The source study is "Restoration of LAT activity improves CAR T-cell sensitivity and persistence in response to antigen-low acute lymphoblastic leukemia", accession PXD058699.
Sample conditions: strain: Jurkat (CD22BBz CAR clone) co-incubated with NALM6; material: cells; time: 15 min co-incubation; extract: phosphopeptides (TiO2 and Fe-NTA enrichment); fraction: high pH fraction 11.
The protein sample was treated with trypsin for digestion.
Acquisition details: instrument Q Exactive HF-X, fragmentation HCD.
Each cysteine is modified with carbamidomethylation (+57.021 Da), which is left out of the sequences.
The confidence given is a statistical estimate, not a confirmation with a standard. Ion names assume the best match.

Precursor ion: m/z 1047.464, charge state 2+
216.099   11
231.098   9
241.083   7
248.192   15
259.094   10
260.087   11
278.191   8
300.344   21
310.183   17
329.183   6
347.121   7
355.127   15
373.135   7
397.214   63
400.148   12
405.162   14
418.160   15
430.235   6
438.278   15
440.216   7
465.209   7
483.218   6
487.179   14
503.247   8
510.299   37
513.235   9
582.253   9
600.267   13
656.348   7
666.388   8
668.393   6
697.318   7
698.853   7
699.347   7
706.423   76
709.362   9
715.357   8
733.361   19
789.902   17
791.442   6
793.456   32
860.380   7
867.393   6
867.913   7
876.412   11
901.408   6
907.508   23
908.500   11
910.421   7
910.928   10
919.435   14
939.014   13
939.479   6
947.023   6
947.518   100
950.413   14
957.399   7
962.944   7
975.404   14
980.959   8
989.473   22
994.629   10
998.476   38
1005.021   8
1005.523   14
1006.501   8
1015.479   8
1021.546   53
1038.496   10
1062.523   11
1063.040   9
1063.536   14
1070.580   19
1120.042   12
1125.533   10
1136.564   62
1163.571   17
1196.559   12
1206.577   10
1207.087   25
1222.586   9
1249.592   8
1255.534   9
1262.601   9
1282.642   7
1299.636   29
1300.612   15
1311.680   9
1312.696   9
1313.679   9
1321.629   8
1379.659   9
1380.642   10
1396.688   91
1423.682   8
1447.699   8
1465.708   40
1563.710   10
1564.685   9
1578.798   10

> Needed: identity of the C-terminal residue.
Residue: arginine (R).

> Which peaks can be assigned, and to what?
y2 310.183, y3 397.214, y4 510.299, y6 706.423, y7 793.456, y8 907.508, y9 1021.546, y10 1136.564, y11 1299.636, y12 1396.688, y12++ 698.853, b5 418.160, y12-NH3 1379.659, y13-H3PO4 1465.708, y13-H3PO4++ 733.361, y14-H3PO4 1578.798, y14-H3PO4++ 789.902, y17-H3PO4++ 919.435, b5-H2O 400.148, b6-H2O 513.235, b7-H3PO4 600.267, b8-H3PO4 697.318, b9-H3PO4 860.380, b10-H3PO4 975.404, parent-H3PO4++ 998.476, SGD internal 260.087, SSGD internal 347.121

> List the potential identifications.
ASSGDIS(ph)PYDNNSPVLSER(+6) (99%)